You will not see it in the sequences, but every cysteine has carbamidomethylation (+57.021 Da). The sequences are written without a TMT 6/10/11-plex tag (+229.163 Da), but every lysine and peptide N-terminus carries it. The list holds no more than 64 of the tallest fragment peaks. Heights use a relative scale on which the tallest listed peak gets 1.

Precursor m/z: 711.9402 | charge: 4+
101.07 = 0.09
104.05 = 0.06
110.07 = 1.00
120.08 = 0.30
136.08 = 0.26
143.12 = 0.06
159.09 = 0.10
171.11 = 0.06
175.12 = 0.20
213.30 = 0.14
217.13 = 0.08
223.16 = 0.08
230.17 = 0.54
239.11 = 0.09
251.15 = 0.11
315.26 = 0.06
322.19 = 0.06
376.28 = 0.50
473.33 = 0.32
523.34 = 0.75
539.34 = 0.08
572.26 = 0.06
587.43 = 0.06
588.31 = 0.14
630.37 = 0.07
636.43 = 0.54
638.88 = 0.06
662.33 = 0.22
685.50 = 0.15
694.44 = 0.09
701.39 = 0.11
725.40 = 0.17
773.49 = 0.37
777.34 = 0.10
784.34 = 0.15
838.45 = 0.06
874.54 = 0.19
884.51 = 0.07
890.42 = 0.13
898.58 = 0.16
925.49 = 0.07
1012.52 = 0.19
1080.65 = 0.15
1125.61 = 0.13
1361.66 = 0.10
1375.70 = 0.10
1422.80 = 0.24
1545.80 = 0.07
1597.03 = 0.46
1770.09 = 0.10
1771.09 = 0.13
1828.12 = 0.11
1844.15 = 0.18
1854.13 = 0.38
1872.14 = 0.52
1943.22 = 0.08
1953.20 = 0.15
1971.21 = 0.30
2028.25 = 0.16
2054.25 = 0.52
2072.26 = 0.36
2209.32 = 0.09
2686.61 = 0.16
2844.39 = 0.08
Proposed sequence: KVPDKLLDSSTVTHLFK
Confidence in the match: high
Elemental formula: C120[13C]16H226N26[15N]4O34; Share of listed intensity explained: 62%; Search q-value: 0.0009; Organism: Homo sapiens
Fragment assignments: 110.07 (H immonium) | 120.08 (F immonium) | 223.16 (int HL-CO) | 230.17 (whole tag) | 239.11 (int TH) | 251.15 (int HL) | 376.28 (y1) | 523.34 (y2) | 587.43 (b1) | 636.43 (y3) | 773.49 (y4) | 874.54 (y5) | 898.58 (b4) | 1597.03 (b8) | 1771.09 (b10) | 1844.15 (a11) | 1854.13 (b11-H2O) | 1872.14 (b11) | 1943.22 (a12) | 1953.20 (b12-H2O) | 1971.21 (b12) | 2054.25 (b13-H2O) | 2072.26 (b13) | 2209.32 (b14)

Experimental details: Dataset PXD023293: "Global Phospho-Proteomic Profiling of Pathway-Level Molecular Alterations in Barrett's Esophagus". Organism(s): Homo sapiens. Conditions of this sample: material: esophageal biopsy; multiplexed: Barrett's esophagus, paired adjacent normal and non-Barrett's control biopsies. The proteins were cleaved with trypsin. Acquired on Q Exactive HF-X. The peak lists were processed by MaxQuant, which moves fragments of known charge to their 1+ m/z.